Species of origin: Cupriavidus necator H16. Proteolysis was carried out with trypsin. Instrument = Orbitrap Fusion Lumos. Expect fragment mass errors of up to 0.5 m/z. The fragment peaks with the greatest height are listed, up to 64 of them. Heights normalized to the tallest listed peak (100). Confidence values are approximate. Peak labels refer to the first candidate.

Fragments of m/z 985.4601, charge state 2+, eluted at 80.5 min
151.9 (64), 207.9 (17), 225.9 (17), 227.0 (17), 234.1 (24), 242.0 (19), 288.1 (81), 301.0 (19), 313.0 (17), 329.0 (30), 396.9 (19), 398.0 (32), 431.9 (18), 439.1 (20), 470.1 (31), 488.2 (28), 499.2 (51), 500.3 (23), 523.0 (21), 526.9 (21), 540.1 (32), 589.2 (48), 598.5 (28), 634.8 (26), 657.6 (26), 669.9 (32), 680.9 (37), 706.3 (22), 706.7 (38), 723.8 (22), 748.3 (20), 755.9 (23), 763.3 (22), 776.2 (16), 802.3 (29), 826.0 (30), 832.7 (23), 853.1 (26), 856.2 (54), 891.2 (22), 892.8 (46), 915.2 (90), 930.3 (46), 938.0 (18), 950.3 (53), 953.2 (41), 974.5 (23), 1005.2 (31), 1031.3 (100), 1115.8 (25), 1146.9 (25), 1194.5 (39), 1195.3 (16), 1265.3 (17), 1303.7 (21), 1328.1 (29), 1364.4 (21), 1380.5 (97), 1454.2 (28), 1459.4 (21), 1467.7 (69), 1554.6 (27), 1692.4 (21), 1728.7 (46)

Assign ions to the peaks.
{"288.1": "y2 +IR", "802.3": "y7", "930.3": "y8 +Q", "1031.3": "y9 +T", "1194.5": "y10 +Y", "1380.5": "y12 +GE", "1467.7": "y13 +S", "1554.6": "y14 +S", "1728.7": "y16 +SS", "242.0": "b2 +LQ", "329.0": "b3 +S", "776.2": "b8", "398.0": "b4-18", "1265.3": "b12-18", "1364.4": "b13-18", "301.0": "a3", "748.3": "a8", "1195.3": "y10 13C"}

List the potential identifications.
LQSSSSGEYTQDVANDIR, 99%

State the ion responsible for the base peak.
The annotation at m/z 1031.3 is y9, which stands for the last 9 residues (TQDVANDIR), charge 1+.